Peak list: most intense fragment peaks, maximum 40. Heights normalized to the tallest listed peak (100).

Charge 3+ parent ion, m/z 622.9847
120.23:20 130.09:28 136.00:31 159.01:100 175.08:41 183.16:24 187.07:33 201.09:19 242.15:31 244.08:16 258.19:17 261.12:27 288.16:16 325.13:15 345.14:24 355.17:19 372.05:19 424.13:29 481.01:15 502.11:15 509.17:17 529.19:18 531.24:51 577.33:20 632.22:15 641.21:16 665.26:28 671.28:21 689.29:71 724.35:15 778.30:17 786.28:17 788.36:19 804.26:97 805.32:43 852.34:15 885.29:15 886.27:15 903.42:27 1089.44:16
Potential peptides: {"IQLM[Oxidation]YIWVDGTGEGLR": "99%"}
Mods: oxidation on M4; Elemental formula: C84H131N21O25S; Calculated monoisotopic mass: 1865.9346 Da; Precursor error: -1.2 ppm; Share of listed intensity explained: 62%; Backbone bonds with an ion: 13 of 15; Protein's organism: Rattus norvegicus; Measured neutral mass: 1865.932 Da
Fragment assignments: 136.00: Y immonium | 159.01: W immonium | 175.08: y1 | 242.15: b2 | 288.16: y2 | 345.14: y3 | 355.17: b3 | 502.11: b4 | 531.24: y5 | 632.22: y6 | 665.26: b5 | 671.28: y7-H2O | 689.29: y7 | 778.30: b6 | 786.28: y8-H2O | 804.26: y8 | 805.32: y8 M+1 | 903.42: y9 | 1089.44: y10

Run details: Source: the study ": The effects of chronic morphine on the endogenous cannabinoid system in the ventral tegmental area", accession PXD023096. Sample origin: Rattus norvegicus. Sample conditions: strain: Sprague Dawley; material: ventral tegmental area tissue; extract: RIPA lysate, SDS-PAGE in-gel trypsin digest. Spectra from Orbitrap Fusion Lumos. Fragments were measured at unit resolution, so match them within 0.5 m/z.